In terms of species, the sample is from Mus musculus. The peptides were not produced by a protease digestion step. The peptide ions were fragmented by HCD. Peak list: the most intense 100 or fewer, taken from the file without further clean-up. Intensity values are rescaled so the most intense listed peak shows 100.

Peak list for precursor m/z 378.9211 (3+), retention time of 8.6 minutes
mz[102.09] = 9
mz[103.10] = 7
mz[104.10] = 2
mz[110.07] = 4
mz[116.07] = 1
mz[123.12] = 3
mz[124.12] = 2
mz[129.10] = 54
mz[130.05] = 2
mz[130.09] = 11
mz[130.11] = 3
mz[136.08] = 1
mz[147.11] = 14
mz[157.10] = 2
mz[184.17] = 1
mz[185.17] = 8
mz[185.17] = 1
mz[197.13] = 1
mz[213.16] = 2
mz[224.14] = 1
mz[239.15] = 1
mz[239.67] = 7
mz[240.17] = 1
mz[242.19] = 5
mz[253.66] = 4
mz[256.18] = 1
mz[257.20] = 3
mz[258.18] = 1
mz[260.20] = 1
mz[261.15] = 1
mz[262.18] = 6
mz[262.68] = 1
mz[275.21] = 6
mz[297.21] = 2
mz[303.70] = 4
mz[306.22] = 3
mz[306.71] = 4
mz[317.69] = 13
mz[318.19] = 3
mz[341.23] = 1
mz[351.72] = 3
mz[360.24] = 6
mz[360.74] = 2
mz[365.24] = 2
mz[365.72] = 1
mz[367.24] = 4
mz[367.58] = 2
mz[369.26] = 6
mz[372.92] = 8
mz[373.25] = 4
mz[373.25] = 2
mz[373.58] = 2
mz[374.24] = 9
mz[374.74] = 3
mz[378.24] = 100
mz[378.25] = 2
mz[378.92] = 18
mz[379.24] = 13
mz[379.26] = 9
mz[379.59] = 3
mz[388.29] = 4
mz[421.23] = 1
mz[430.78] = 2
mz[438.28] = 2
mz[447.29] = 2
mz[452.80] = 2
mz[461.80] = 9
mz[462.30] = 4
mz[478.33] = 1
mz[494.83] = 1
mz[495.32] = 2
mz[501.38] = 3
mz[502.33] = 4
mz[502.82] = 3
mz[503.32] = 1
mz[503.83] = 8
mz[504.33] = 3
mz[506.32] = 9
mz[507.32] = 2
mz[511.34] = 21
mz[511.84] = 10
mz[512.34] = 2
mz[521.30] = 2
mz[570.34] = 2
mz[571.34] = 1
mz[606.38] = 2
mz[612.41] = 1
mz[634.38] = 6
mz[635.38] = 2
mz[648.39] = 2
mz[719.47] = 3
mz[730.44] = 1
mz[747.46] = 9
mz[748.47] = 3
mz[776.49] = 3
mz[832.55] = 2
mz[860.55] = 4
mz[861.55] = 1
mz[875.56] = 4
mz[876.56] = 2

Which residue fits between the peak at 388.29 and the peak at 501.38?
With a residue mass of 113.08, leucine or isoleucine (L/I) matches the gap of 113.09.

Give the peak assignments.
147.11 -> y1 | 275.21 -> y2 | 388.29 -> y3 | 501.38 -> y4 | 461.80 -> y7^2 | 511.34 -> y8^2 | 341.23 -> y8^3 | 213.16 -> b2 | 369.26 -> b3 | 506.32 -> b4 | 253.66 -> b4^2 | 634.38 -> b5 | 317.69 -> b5^2 | 747.46 -> b6 | 374.24 -> b6^2 | 860.55 -> b7 | 430.78 -> b7^2 | 494.83 -> b8^2 | 129.10 -> y1-H2O | 130.09 -> y1-NH3 | 257.20 -> y2-H2O | 258.18 -> y2-NH3 | 612.41 -> y5-NH3 | 306.71 -> y5-NH3^2 | 502.82 -> y8-NH3^2 | 730.44 -> b6-NH3 | 365.72 -> b6-NH3^2 | 185.17 -> a2 | 478.33 -> a4 | 606.38 -> a5 | 719.47 -> a6 | 832.55 -> a7 | 372.92 -> p-H2O^3 | 373.25 -> p-NH3^3 | 378.92 -> p^3 | 242.19 -> int LK | 256.18 -> int VR | 521.30 -> int VRHQ | 110.07 -> H immonium | 130.11 -> y1-H2O 13C | 318.19 -> b5^2 13C | 373.25 -> p-H2O^3 13C | 373.58 -> p-NH3^3 13C | 374.74 -> b6^2 13C | 379.26 -> p^3 13C | 379.59 -> p^3 13C2 | 462.30 -> y7^2 13C | 503.32 -> y8-NH3^2 13C | 507.32 -> b4 13C | 511.84 -> y8^2 13C | 512.34 -> y8^2 13C2 | 635.38 -> b5 13C | 748.47 -> b6 13C | 861.55 -> b7 13C

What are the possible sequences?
{"IVRHQLLKK": "firm"}